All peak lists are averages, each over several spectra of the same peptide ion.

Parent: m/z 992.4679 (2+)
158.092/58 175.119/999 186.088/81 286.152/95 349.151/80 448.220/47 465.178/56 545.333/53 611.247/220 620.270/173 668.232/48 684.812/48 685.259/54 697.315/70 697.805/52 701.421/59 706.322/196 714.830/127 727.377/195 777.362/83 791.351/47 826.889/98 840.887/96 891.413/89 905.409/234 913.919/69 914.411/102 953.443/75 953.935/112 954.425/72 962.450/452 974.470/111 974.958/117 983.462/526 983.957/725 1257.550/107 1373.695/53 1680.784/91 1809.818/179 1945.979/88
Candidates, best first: {"GQIQENQYQLNQVVER and a potassium ion in place of a proton (+37.956 Da), position not fixed by the fragments": "low, 60%"}
Annotation:
175.119 y1 +R
186.088 b2 +GQ
1680.784 b14
1809.818 b15 +E
286.152 y2-H2O
727.377 y6-NH3
1373.695 y11-NH3
891.413 y14-NH3++
158.092 a2
983.462 precursor-H2O++
983.957 precursor-NH3++

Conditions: Organism(s): Escherichia coli. The technique used to fragment the peptides was HCD.